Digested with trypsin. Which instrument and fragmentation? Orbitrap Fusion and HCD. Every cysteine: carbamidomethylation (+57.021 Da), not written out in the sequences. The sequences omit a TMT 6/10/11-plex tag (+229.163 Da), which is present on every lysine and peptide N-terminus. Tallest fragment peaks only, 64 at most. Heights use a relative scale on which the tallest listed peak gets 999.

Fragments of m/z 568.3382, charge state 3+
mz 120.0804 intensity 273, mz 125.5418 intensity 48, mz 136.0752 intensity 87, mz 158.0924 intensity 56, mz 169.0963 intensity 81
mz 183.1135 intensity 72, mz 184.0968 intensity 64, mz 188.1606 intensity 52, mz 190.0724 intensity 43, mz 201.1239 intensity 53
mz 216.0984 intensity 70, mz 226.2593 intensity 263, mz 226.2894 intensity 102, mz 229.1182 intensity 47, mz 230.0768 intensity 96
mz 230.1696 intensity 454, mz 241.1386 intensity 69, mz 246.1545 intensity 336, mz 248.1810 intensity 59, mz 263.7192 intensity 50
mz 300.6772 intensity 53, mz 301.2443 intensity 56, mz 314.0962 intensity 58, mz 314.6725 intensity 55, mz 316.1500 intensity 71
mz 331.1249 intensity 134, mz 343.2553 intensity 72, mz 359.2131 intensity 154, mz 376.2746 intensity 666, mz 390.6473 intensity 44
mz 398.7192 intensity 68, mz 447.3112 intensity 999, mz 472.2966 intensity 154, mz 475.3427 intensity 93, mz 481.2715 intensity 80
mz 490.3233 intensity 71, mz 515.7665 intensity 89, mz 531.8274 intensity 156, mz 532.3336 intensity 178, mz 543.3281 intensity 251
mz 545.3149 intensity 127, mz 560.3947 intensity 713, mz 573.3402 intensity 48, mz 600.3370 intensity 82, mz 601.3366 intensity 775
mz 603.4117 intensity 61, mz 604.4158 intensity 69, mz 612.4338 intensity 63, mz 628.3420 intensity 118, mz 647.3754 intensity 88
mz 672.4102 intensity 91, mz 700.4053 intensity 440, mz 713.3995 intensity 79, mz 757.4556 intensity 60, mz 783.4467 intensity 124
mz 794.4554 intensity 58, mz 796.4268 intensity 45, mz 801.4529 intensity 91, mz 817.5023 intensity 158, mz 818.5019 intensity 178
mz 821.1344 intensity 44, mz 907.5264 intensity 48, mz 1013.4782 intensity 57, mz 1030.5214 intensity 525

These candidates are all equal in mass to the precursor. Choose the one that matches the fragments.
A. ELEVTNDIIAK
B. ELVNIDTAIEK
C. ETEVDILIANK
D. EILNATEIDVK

Answer: A, ELEVTNDIIAK.

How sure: 99%
Explained peaks:
- 447.3112: y(2)
- 601.3366: b(3)
- 560.3947: y(3)
- 376.2746: y(1)
- 1030.5214: b(7)
- 230.1696: whole tag
- 700.4053: b(4)
- 359.2131: b(1)
- 472.2966: b(2)
- 331.1249: int(TND)
- 783.4467: b(5)-18
- 230.0768: int(ND)
- 672.4102: a(4)
- 801.4529: b(5)
- 183.1135: int(VT-18)
- 216.0984: int(TN)
- 201.1239: int(VT)
- 573.3402: a(3)
- 229.1182: int(EV)